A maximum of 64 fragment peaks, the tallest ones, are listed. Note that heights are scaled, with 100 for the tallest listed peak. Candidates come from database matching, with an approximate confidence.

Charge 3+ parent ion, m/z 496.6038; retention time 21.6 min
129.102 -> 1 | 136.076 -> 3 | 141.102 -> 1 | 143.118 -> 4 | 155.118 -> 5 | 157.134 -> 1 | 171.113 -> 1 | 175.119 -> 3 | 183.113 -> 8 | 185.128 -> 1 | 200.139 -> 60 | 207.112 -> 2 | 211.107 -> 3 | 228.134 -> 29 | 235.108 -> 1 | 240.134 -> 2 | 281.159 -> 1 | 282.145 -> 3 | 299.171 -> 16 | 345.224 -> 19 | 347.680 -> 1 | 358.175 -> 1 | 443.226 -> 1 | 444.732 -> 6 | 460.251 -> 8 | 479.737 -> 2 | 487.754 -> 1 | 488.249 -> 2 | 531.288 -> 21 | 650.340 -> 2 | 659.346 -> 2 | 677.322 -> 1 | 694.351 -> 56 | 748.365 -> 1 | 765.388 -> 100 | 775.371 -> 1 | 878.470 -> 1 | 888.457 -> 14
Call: GLEEESKQLEVVK
Match confidence: 0.60
Runners-up: something unlisted 0.40
Precursor neutral mass: 1486.790 Da
Ions assigned:
129.102 -> 1 [y(1)-H2O] | 136.076 -> 3 [none] | 141.102 -> 1 [none] | 143.118 -> 4 [a(2)] | 155.118 -> 5 [none] | 157.134 -> 1 [none] | 171.113 -> 1 [b(2)] | 175.119 -> 3 [none] | 183.113 -> 8 [none] | 185.128 -> 1 [none] | 200.139 -> 60 [none] | 207.112 -> 2 [none] | 211.107 -> 3 [none] | 228.134 -> 29 [none] | 235.108 -> 1 [none] | 240.134 -> 2 [none] | 281.159 -> 1 [none] | 282.145 -> 3 [b(3)-H2O] | 299.171 -> 16 [none] | 345.224 -> 19 [none] | 347.680 -> 1 [none] | 358.175 -> 1 [none] | 443.226 -> 1 [none] | 444.732 -> 6 [none] | 460.251 -> 8 [none] | 479.737 -> 2 [none] | 487.754 -> 1 [none] | 488.249 -> 2 [none] | 531.288 -> 21 [none] | 650.340 -> 2 [y(11)-H2O^2] | 659.346 -> 2 [y(11)^2] | 677.322 -> 1 [none] | 694.351 -> 56 [none] | 748.365 -> 1 [none] | 765.388 -> 100 [none] | 775.371 -> 1 [none] | 878.470 -> 1 [none] | 888.457 -> 14 [none]
Further peaks fit a co-eluting peptide: NLAYADGLR (2+, m/z 496.76): y(1) 175.119, b(2) 228.134, b(3) 299.171, y(3) 345.224, y(4) 460.251, y(5) 531.288, y(6) 694.351, y(7) 765.388, y(8) 878.470

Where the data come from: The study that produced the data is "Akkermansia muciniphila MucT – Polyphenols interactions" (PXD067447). The sample was taken from Akkermansia muciniphila ATCC BAA-835. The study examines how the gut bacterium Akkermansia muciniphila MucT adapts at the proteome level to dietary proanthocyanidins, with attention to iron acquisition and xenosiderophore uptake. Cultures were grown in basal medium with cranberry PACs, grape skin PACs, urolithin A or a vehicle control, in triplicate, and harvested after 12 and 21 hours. The sample: strain: MucT (ATCC BAA-835); material: cells; medium: basal medium; treatment: vehicle control; time: 12 h. The peptides result from digestion with trypsin. Mass spectrometer: Orbitrap Exploris 480. Fragmentation method: HCD.